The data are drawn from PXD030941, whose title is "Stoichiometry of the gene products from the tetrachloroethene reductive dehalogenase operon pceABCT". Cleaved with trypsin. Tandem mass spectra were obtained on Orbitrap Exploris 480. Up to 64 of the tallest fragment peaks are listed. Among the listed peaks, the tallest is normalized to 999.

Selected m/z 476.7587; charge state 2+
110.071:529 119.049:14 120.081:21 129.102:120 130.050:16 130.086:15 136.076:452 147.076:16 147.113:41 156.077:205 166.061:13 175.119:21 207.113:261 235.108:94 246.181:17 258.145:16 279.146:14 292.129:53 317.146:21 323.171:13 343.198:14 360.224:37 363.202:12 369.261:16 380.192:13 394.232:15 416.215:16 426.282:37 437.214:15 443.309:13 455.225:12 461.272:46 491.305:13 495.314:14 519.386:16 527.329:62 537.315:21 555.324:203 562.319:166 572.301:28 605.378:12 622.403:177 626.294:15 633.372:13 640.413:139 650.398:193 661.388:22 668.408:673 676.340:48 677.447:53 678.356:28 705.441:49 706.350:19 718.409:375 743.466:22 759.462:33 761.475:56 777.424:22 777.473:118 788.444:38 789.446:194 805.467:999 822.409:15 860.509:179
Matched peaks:
129.10 → y_1-H2O
130.09 → y_1-NH3
136.08 → imm. Y
147.11 → y_1
207.11 → a_2
235.11 → b_2
246.18 → y_2
258.15 → internal-GVT
292.13 → b_3
317.15 → internal-TTN
343.20 → y_3-NH3
360.22 → y_3
416.22 → internal-VTTN
461.27 → y_4
562.32 → y_5
661.39 → y_6
718.41 → y_7
789.45 → y_8
First choice: YAGVTTNVK - 99%
Modified residues: none | Theoretical neutral mass: 951.5025 Da | Precursor mass error: +0.3 ppm | Intensity explained: 32% | Residues whose order the peaks leave open: none